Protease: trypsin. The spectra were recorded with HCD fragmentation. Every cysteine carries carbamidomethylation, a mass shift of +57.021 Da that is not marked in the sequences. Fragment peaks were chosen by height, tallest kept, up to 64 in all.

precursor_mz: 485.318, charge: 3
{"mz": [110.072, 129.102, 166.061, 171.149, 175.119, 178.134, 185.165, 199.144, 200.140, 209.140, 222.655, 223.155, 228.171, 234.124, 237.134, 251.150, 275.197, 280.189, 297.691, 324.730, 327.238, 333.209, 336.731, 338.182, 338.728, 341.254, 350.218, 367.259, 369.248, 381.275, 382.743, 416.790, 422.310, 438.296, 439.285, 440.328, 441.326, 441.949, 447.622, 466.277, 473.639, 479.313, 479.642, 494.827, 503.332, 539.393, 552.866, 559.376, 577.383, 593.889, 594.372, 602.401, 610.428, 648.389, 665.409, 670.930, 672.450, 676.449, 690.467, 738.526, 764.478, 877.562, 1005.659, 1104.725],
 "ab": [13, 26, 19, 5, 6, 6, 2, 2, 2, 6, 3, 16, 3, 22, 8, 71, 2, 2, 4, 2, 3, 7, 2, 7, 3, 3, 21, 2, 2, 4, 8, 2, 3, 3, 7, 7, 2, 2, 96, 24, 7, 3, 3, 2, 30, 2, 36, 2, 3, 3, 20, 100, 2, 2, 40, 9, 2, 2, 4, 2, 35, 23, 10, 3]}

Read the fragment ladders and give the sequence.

The precursor ion (m/z 485.318, charge 3+) has a neutral mass of 1452.932 Da.

y ions in order from the C-terminus, measured from water plus a proton (19.018):
y1 175.119: +156.101 = R
y2 338.182: +163.063 = Y
y3 466.277: +128.095 = K
y4 594.372: +128.095 = K
y5 665.409: +71.037 = A
y6 764.478: +99.069 = V
y7 877.562: +113.084 = L/I
y8 1005.659: +128.097 = K
y9 1104.725: +99.066 = V
Intact peptide (MH+) less the final y ion: 349.21 = unidentified residues

In the b series, reading runs from the N-terminus and begins at a proton (1.007):
b2 251.150: +250.143 = maybe H + L/I; order not shown
b3 350.218: +99.068 = V
b5 577.383: +227.165 = maybe K + V; order not shown
b6 690.467: +113.084 = L/I

The steps fix <250.143>VVKLVAKKYR, where a mass stands for residues that they leave open. L = Leu or Ile.

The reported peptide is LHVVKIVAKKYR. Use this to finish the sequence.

250.143 = LH (calculated 250.143)
Whole peptide: calculated 1452.929 Da, measured 1452.932.

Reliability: 99%
Peak annotations: imm H = 110.072, int(VV-CO) = 171.149, y1 = 175.119, int(VV) = 199.144, int(AK) = 200.140, int(HV-CO) = 209.140, a2 = 223.155, int(VK) = 228.171, int(HV) = 237.134, b2 = 251.150, b5-H2O++ = 280.189, y4++ = 297.691, int(VVK) = 327.238, y5++ = 333.209, b6-H2O++ = 336.731, y2 = 338.182, int(VKI) = 341.254, b3 = 350.218, y6++ = 382.743, y7++ = 439.285, y11+++ = 447.622, y3 = 466.277, precursor-H2O+++ = 479.313, precursor-NH3+++ = 479.642, y8++ = 503.332, y9++ = 552.866, b5-H2O = 559.376, b5 = 577.383, y10-NH3++ = 593.889, y4 = 594.372, y10++ = 602.401, y5-NH3 = 648.389, y5 = 665.409, y11++ = 670.930, b6-H2O = 672.450, b6 = 690.467, y6 = 764.478, y7 = 877.562, y8 = 1005.659, y9 = 1104.725